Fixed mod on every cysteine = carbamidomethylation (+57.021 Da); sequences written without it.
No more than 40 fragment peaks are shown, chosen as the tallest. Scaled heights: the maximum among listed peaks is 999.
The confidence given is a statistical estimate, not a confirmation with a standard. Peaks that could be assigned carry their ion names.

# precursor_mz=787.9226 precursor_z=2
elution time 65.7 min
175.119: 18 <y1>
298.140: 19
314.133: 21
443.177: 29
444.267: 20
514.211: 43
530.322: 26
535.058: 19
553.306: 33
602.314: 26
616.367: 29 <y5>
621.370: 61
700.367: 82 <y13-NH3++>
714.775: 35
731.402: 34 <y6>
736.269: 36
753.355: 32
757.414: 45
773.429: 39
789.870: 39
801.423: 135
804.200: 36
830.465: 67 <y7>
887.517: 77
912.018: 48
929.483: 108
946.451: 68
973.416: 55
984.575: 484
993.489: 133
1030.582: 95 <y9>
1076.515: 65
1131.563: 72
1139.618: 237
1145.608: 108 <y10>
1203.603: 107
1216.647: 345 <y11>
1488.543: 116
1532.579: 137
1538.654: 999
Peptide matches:
1. ASTVADSIVDALEKR [99%]
Theoretical neutral mass: 1573.8312 Da; Precursor error: -0.3 ppm; Explained intensity: 19%; Bonds covered: 7 of 14; Organism: Chlamydomonas reinhardtii; Order not shown by the fragments: A1-V4, S7-I8, A11-K14

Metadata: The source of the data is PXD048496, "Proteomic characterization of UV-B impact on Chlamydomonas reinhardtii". The analysed material came from Chlamydomonas reinhardtii. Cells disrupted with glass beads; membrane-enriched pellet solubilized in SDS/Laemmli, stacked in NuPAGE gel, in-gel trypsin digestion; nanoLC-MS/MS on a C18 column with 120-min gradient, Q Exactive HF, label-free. Conditions of this sample: material: cells, membrane-enriched pellet; treatment: control (UV-B blocked); time: 16 h; medium: High Salt Medium. The proteins had been digested by trypsin. Instrument: Q Exactive HF.